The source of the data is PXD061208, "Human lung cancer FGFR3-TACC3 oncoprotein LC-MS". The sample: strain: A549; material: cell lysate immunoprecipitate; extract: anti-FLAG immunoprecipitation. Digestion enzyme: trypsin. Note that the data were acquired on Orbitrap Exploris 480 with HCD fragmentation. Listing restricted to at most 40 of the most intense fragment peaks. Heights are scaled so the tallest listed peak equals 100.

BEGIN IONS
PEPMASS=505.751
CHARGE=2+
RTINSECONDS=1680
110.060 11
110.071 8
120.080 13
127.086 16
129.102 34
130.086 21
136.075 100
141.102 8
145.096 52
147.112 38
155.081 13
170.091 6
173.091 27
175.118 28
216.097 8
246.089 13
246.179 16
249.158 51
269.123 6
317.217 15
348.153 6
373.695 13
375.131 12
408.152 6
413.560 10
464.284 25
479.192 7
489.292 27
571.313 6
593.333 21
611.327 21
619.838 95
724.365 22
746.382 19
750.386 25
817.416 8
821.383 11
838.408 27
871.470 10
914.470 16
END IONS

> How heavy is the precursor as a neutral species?
The expression (m/z − 1.00728) × 2 evaluates to 1009.487 Da.

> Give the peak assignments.
120.08 imm. F | 129.10 y1-H2O | 130.09 y1-NH3 | 145.10 a2 | 147.11 y1 | 155.08 b2-H2O | 173.09 b2 | 246.18 y2 | 269.12 b3-H2O | 317.22 y3 | 348.15 internal-EFA | 375.13 internal-NME | 464.28 y4 | 479.19 internal-MEFA | 724.37 y6 | 821.38 y7-NH3 | 838.41 y7

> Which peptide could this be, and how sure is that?
ATNMEFAVK (confidence 99%)

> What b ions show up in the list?
b2.

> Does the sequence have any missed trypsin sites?
Missed cleavages: none.